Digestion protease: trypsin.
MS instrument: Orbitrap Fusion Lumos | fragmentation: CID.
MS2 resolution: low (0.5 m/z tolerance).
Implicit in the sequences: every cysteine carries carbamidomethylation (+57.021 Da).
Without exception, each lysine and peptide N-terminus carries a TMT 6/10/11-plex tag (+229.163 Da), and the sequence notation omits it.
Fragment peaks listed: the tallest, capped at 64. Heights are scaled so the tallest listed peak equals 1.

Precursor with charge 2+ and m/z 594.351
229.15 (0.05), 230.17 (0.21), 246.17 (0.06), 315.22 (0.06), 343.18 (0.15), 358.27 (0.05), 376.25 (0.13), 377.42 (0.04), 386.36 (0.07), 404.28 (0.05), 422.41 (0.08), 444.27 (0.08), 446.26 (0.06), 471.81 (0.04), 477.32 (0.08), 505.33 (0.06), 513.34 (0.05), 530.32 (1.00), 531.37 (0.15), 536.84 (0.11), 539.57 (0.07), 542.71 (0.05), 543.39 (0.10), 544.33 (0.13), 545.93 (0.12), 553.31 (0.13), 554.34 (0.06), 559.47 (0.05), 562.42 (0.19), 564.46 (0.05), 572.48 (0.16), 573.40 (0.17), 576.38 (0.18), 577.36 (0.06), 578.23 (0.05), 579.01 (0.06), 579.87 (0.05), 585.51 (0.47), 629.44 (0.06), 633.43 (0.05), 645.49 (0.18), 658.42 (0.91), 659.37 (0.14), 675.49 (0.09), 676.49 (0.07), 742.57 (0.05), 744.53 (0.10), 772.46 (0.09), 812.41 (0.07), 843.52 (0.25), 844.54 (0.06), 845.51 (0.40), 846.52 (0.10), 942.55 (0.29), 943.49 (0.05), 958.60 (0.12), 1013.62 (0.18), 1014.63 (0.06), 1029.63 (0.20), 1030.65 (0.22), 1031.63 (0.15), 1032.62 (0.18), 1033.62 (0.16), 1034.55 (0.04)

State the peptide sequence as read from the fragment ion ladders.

Charge 2+ and m/z 594.351 put the neutral mass of the precursor at 1186.687 Da.

y ladder (C-terminus first), start = water + proton (19.018):
y2 246.17: +227.15 = possibly A + R, or L/I + N, or Q + V
y? 530.32: +284.15 = possibly F + H, or H + M(+15.99), or Q + R
y? 645.49: +115.17 = D
y? 744.53: +99.04 = V
y? 845.51: +100.98 = T
Taking the last y ion from MH+ leaves 342.18 = L/I with the terminal +229.16

Beginning at a proton (1.007), read the b ions from the N-terminus:
b1 343.18: +342.17 = L/I with the terminal +229.16
b2 444.27: +101.09 = T
b3 543.39: +99.12 = V
b4 658.42: +115.03 = D
b5 772.46: +114.04 = N
b6 843.52: +71.06 = A
b7 942.55: +99.03 = V
b8 1013.62: +71.07 = A
Beyond the last b ion, up to the whole peptide (MH+, less water): 156.06 = R

For the matched peptide, LTVDNAVAR, the calculated mass is 1186.687 Da. Telling L from I takes more than these masses.

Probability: 99%
Peak assignments: 229.15 y2-NH3, 246.17 y2, 315.22 a1, 343.18 b1, 444.27 b2, 513.34 y5-NH3, 530.32 y5, 531.37 y5 13C, 543.39 b3, 585.51 precursor-H2O²⁺, 645.49 y6, 658.42 b4, 659.37 b4 13C, 744.53 y7, 772.46 b5, 843.52 b6, 844.54 b6 13C, 845.51 y8, 846.52 y8 13C, 942.55 b7, 943.49 b7 13C, 1013.62 b8, 1014.63 b8 13C